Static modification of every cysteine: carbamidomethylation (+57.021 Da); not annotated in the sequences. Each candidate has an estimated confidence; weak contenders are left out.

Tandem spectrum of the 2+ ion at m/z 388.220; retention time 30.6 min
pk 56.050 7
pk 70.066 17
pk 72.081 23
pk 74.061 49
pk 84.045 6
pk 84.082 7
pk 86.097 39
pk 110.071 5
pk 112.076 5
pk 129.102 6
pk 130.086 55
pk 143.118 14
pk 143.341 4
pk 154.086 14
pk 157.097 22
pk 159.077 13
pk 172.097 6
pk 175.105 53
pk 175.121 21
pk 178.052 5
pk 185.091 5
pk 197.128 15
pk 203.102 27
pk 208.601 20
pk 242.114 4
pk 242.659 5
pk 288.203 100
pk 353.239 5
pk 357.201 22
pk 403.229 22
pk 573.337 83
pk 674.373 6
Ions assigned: 175.121 y1+ +R | 288.203 y2+ +L | 403.229 y3+ +D | 573.337 y5+ +GL | 674.373 y6+ +T | 203.102 b2+ +TT | 185.091 b2-H2O+ | 242.114 b3-H2O+ | 74.061 a1+ | 175.105 a2+ | 159.077 internal TG | 86.097 immonium L/I
Possible sequences: {"TTGLDLR": 0.99}
Theoretical neutral mass: 774.4236 Da; Intensity explained: 62%; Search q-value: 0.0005; Protein: Pyruvate carboxylase (RAM_08940, A0A9R0NT92)

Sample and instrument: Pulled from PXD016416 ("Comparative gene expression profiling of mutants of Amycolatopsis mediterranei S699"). Organism: Amycolatopsis mediterranei S699. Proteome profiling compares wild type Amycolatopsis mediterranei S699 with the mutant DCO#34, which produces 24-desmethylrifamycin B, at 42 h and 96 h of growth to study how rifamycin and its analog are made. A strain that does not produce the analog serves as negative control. Sample details: material: cells. enzyme=trypsin. These spectra were measured on Q Exactive.